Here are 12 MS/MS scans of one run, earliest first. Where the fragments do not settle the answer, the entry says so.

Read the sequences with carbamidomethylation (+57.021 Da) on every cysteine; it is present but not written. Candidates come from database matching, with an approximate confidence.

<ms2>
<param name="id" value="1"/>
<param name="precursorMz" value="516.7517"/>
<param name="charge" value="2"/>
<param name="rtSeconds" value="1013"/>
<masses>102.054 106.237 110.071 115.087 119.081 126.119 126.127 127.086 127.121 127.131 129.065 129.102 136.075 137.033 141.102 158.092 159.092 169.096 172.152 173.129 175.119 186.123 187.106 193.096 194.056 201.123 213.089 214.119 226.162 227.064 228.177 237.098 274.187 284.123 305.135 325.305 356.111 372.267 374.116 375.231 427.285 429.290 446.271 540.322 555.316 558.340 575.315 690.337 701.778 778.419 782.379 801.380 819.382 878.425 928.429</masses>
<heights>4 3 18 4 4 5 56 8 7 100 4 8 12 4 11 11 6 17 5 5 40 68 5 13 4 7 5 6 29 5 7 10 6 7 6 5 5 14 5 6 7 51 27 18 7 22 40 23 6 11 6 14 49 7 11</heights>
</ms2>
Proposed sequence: NVEDEATVR
Est. probability: 99%
PTMs: none; Elemental formula: C41H69N13O18; Error: +0.5 ppm; Species: Actinosynnema pretiosum
Labelled peaks: imm. E = 102.054; y1-NH3 = 158.092; y1 = 175.119; a2 = 186.123; b2 = 214.119; y2 = 274.187; EDE internal = 374.116; y3 = 375.231; y4 = 446.271; y5 = 575.315; y6 = 690.337; y7-H2O = 801.380; y7 = 819.382

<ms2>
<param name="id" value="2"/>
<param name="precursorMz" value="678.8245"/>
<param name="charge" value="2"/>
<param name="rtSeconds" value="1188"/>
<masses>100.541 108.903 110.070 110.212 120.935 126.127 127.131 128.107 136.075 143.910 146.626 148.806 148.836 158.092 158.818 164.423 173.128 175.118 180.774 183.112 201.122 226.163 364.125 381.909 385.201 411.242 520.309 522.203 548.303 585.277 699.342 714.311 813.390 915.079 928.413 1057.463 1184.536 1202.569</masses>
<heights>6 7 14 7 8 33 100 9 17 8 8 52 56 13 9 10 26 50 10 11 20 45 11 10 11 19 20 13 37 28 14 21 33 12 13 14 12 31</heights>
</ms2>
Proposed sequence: VTVEDVEGTHDR
Est. probability: 98%
PTMs: none; Elemental formula: C55H89N17O23; Error: +2.0 ppm; Species: Actinosynnema pretiosum
Labelled peaks: imm. H = 110.070; y1-NH3 = 158.092; a2 = 173.128; y1 = 175.118; b2-H2O = 183.112; b2 = 201.122; y5 = 585.277; y6 = 714.311; y7 = 813.390; y8 = 928.413; y9 = 1057.463

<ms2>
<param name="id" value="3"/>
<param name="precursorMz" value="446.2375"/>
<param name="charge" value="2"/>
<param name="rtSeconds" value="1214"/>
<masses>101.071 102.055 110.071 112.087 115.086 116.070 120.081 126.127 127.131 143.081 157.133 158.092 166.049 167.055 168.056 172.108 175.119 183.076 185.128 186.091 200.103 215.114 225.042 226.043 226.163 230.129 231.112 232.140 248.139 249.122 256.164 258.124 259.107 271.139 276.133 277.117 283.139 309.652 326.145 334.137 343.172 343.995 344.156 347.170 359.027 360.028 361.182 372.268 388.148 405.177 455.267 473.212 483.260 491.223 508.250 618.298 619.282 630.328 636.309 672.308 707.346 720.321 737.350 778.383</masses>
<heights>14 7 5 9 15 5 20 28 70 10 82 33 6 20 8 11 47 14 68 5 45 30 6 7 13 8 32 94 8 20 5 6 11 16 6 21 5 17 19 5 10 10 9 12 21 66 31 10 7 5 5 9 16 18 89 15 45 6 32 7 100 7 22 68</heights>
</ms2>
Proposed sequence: LAAQFEGR
Est. probability: 99%
PTMs: none; Elemental formula: C39H62N12O12; Error: -0.6 ppm; Species: Actinosynnema pretiosum
Labelled peaks: imm. Q = 101.071; imm. E = 102.055; imm. R-NH3 = 112.087; AA-CO internal = 115.086; imm. F = 120.081; AA internal = 143.081; a2 = 157.133; y1-NH3 = 158.092; AQ-CO internal = 172.108; y1 = 175.119; b2 = 185.128; AQ internal = 200.103; y2-NH3 = 215.114; y2 = 232.140; QF-CO internal = 248.139; FE-CO internal = 249.122; b3 = 256.164; FE-H2O internal = 259.107; AAQ internal = 271.139; QF internal = 276.133; FE internal = 277.117; y5-H2O^2+ = 309.652; FEG internal = 334.137; y3-H2O = 343.172; y3-NH3 = 344.156; AQF internal = 347.170; y3 = 361.182; QFE internal = 405.177; y4-NH3 = 491.223; y4 = 508.250; y5-H2O = 618.298; y5-NH3 = 619.282; y5 = 636.309; y6 = 707.346; y7 = 778.383

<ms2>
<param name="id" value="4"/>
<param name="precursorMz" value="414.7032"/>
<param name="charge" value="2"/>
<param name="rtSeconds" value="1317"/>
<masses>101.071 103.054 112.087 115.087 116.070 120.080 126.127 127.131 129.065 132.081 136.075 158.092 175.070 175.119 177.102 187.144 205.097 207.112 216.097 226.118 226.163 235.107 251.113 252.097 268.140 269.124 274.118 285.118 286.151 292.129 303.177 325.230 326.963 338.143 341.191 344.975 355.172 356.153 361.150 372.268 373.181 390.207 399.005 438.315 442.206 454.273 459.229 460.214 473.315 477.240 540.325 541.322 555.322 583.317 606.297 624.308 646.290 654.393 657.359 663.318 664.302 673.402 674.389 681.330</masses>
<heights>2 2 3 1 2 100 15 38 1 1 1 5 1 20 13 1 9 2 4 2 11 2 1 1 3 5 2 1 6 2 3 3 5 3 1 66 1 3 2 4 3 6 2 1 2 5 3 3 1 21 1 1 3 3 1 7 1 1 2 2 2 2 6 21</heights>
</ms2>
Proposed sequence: FGFSSQR
Est. probability: 98%
PTMs: none; Elemental formula: C37H53N11O11; Error: -0.9 ppm; Species: Actinosynnema pretiosum
Labelled peaks: imm. Q = 101.071; imm. R-NH3 = 112.087; imm. F = 120.080; y1-NH3 = 158.092; SS internal = 175.070; y1 = 175.119; a2 = 177.102; b2 = 205.097; FS-CO internal = 207.112; SQ internal = 216.097; FS internal = 235.107; GFS-H2O internal = 274.118; y2-NH3 = 286.151; GFS internal = 292.129; y2 = 303.177; y3-NH3 = 373.181; y3 = 390.207; y4-H2O = 459.229; y4-NH3 = 460.214; y4 = 477.240; y5-H2O = 606.297; y5 = 624.308; y6-H2O = 663.318; y6-NH3 = 664.302; y6 = 681.330

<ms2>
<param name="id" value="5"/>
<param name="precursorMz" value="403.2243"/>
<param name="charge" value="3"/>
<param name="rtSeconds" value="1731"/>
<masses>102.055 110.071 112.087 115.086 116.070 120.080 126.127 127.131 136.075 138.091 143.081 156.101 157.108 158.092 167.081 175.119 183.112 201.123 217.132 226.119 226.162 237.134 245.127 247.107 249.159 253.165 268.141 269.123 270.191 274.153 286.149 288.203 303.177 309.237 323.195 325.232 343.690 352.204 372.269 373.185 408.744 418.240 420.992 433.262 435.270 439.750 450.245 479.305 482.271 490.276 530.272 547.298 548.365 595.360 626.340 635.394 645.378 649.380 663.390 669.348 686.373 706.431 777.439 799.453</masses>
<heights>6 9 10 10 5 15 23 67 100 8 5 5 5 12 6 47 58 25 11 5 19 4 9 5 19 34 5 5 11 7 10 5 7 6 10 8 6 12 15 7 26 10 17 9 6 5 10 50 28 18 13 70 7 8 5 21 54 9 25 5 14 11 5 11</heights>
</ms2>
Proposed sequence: EVYLRPFQR
Est. probability: 99%
PTMs: none; Elemental formula: C56H86N16O14; Error: +0.1 ppm; Species: Actinosynnema pretiosum
Labelled peaks: a1 = 102.055; imm. R-NH3 = 112.087; imm. F = 120.080; imm. Y = 136.075; y1-H2O = 157.108; y1-NH3 = 158.092; y1 = 175.119; a2 = 201.123; y4^2+ = 274.153; y2-NH3 = 286.149; y2 = 303.177; y5-NH3^2+ = 343.690; y5^2+ = 352.204; PFQ internal = 373.185; y6^2+ = 408.744; y3 = 450.245; y7^2+ = 490.276; y4-NH3 = 530.272; y4 = 547.298; y5-NH3 = 686.373; y6-NH3 = 799.453

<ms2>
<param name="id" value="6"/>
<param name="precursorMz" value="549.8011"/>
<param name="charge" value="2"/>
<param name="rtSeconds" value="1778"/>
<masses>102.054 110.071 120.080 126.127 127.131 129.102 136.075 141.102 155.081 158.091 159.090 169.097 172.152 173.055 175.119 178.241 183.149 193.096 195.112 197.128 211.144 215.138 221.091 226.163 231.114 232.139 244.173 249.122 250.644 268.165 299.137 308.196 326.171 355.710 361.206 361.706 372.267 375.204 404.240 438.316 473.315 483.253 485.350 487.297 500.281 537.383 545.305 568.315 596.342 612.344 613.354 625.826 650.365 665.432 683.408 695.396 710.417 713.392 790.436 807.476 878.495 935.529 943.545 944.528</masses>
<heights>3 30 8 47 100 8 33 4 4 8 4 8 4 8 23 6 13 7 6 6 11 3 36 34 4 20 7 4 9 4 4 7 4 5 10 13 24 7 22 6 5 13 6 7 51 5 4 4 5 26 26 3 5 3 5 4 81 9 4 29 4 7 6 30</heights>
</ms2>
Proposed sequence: YGAPPLPVER
Est. probability: 95%
PTMs: none; Elemental formula: C51H79N13O14; Error: +0.6 ppm; Species: Actinosynnema pretiosum
Labelled peaks: imm. E = 102.054; imm. Y = 136.075; y1-NH3 = 158.091; y1 = 175.119; a2 = 193.096; b2 = 221.091; PPL internal = 308.196; PVE internal = 326.171; y6^2+ = 355.710; y7^2+ = 404.240; y4-NH3 = 483.253; y4 = 500.281; y5-NH3 = 596.342; y6 = 710.417; y7-NH3 = 790.436; y7 = 807.476; y9 = 935.529

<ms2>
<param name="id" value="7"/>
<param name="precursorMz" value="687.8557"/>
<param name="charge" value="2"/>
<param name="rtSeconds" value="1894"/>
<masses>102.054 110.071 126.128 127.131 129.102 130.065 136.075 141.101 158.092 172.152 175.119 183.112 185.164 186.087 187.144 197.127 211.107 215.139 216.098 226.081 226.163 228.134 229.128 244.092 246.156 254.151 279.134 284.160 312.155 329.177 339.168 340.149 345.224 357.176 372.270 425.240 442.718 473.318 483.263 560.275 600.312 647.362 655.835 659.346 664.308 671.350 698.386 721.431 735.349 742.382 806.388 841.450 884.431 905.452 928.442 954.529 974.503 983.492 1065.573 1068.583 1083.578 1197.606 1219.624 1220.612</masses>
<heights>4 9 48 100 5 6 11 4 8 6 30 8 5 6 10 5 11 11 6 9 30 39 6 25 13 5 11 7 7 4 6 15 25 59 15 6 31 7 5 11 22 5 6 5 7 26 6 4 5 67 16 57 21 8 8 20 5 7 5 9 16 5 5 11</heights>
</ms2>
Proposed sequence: INELVAAGM[Oxidation]DVAR
Est. probability: 99%
PTMs: oxidation on M9; Elemental formula: C57H99N17O20S; Error: -0.3 ppm; Species: Actinosynnema pretiosum
Labelled peaks: imm. E = 102.054; y1-NH3 = 158.092; y1 = 175.119; b2-NH3 = 211.107; b2 = 228.134; y2-NH3 = 229.128; y2 = 246.156; a3 = 329.177; b3-H2O = 339.168; b3-NH3 = 340.149; y3 = 345.224; b3 = 357.176; y6-CH4SO = 600.312; y6 = 664.308; y7-CH4SO = 671.350; y7 = 735.349; y8-CH4SO = 742.382; y8 = 806.388; y9-CH4SO = 841.450; y9 = 905.452; y11-CH4SO = 1083.578

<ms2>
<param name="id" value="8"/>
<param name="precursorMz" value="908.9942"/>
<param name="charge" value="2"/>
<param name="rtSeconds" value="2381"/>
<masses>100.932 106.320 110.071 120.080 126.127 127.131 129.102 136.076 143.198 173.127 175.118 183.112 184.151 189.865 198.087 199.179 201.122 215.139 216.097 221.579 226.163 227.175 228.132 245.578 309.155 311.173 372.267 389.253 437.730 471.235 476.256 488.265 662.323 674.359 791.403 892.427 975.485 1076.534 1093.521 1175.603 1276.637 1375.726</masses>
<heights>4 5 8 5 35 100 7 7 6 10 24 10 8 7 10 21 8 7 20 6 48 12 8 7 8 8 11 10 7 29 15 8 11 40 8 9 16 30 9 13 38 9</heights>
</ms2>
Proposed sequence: LLNTVTVTTAEPSFRPA
Est. probability: 99%
PTMs: none; Elemental formula: C81H133N21O26; Error: +0.4 ppm; Species: Actinosynnema pretiosum
Labelled peaks: imm. F = 120.080; a2 = 199.179; b2 = 227.175; y6 = 674.359; y9 = 975.485; y10 = 1076.534; y11 = 1175.603; y12 = 1276.637; y13 = 1375.726

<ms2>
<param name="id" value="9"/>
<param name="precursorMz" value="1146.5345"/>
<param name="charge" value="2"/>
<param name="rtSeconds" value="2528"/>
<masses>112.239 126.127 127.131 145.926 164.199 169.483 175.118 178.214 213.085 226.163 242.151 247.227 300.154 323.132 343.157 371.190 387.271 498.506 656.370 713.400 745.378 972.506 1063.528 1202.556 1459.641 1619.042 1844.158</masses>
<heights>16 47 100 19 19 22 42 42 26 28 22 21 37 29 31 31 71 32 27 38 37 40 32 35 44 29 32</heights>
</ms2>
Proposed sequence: AAVEALYDAADDDSATGGPDLVR
Est. probability: 90%
PTMs: none; Elemental formula: C96H150N26O39; Error: -0.4 ppm; Species: Actinosynnema pretiosum
Labelled peaks: y1 = 175.118; b3 = 242.151; AVE internal = 300.154; b4 = 371.190; y3 = 387.271; y6 = 656.370; y7 = 713.400; y10 = 972.506; y12 = 1202.556; y15 = 1459.641

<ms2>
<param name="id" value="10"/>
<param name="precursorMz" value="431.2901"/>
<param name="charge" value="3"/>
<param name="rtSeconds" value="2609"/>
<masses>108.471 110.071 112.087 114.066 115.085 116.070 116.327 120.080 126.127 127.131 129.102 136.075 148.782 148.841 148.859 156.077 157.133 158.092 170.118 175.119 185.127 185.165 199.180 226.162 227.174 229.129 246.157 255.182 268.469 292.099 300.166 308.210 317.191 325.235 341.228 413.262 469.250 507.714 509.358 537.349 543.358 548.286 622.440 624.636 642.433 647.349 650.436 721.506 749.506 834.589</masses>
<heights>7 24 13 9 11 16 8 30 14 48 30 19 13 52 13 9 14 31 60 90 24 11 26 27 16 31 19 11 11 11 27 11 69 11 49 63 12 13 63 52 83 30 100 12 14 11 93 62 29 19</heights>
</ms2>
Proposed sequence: AIRPVLVLLAAR
Est. probability: 98%
PTMs: none; Elemental formula: C60H110N18O13; Error: -1.2 ppm; Species: Actinosynnema pretiosum
Labelled peaks: imm. R-NH3 = 112.087; a2 = 157.133; y1-NH3 = 158.092; y1 = 175.119; b2 = 185.127; LL-CO internal = 199.180; LL internal = 227.174; y2-NH3 = 229.129; y2 = 246.157; y3-NH3 = 300.166; y3 = 317.191; b3 = 341.228; a5 = 509.358; b5 = 537.349; y5 = 543.358; a6 = 622.440; y6 = 642.433; b6 = 650.436; a7 = 721.506; b7 = 749.506

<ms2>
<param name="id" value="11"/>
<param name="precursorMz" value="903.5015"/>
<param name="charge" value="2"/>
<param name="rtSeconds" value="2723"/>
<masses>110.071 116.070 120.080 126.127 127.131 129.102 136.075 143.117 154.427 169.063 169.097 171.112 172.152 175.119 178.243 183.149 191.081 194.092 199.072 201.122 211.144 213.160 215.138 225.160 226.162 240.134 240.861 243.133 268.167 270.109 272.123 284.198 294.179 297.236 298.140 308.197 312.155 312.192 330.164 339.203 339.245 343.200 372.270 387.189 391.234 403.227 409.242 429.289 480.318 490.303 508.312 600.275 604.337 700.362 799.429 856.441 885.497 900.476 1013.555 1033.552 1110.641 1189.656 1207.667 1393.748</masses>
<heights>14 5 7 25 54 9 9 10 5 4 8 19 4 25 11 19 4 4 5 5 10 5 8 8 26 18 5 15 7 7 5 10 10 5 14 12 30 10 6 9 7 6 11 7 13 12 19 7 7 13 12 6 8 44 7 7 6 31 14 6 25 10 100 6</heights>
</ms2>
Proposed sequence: AVLESVPPITVPAEIDR
Est. probability: 99%
PTMs: none; Elemental formula: C81H136N20O26; Error: -2.8 ppm; Species: Actinosynnema pretiosum
Labelled peaks: a2 = 143.117; b2 = 171.112; y1 = 175.119; VPA internal = 268.167; b3 = 284.198; VPP internal = 294.179; PAE internal = 298.140; PPI internal = 308.197; LES-H2O internal = 312.155; PIT internal = 312.192; LES internal = 330.164; y3 = 403.227; PPIT internal = 409.242; PPITV internal = 508.312; y11^2+ = 604.337; y6 = 700.362; y7 = 799.429; y8 = 900.476; y9 = 1013.555; y11-H2O = 1189.656; y11 = 1207.667; y13 = 1393.748

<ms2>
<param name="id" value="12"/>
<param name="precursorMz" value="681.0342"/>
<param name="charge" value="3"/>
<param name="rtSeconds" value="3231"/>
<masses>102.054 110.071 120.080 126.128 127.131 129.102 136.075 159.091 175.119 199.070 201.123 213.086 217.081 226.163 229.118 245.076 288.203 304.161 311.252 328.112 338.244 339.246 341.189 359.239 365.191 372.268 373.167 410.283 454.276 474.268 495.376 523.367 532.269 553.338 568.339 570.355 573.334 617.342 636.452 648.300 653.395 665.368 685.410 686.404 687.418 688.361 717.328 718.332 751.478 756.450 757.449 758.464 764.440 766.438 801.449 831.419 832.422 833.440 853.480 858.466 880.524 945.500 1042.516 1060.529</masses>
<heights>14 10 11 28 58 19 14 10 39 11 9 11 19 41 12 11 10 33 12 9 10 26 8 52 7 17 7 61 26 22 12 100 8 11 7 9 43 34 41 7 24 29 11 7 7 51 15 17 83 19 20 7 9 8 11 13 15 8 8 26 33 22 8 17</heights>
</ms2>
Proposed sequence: unidentified

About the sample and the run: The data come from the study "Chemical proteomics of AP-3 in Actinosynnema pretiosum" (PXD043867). Material from Actinosynnema pretiosum was analysed. Recorded for this sample: strain: ATCC 31280; material: mycelium cell lysate; genotype: wild type; extract: photoaffinity probe pull-down, streptavidin enrichment; tmt mix: dead-YNE control probe (126) and QG-YNE AP-3 probe (127). Digested with trypsin. MS2 spectra: HCD, acquired on Orbitrap Fusion Lumos.